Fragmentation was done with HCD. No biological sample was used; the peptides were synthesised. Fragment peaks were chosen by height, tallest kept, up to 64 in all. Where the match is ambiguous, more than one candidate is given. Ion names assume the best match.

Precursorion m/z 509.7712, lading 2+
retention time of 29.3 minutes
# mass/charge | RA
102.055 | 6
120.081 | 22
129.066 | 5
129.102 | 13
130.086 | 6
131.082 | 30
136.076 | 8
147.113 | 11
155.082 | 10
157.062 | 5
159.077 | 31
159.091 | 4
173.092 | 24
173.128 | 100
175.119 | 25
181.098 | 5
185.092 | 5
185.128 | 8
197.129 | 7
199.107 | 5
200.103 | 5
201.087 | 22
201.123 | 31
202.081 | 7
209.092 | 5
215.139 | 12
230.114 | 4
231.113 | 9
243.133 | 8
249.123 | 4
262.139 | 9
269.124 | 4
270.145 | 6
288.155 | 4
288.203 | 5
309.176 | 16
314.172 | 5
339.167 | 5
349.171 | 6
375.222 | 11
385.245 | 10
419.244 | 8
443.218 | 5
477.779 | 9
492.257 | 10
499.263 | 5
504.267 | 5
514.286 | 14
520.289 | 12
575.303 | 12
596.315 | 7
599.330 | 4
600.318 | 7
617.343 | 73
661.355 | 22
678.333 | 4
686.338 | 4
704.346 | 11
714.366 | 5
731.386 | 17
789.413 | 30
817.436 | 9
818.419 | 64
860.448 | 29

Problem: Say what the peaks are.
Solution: y1 (175.119); y2 (288.203); y3 (419.244); y4 (520.289); y5 (617.343); y5²⁺ (309.176); y6 (731.386); y7 (818.419); b2 (201.123); b3 (288.155); y5-H2O (599.330); y5-NH3 (600.318); y6-NH3 (714.366); b3-H2O (270.145); a2 (173.128); int. PT-H2O (181.098); int. PT (199.107); int. SN (202.081)

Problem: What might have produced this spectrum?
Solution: SLSNPTMLR, probability 99%

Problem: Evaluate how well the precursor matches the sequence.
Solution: theoretical_mz=509.7711; error=+0.1 ppm.

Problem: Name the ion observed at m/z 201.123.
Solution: The annotation at m/z 201.123 is b2, which stands for the first 2 residues (SL), charge 1+.

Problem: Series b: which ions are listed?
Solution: b2 and b3.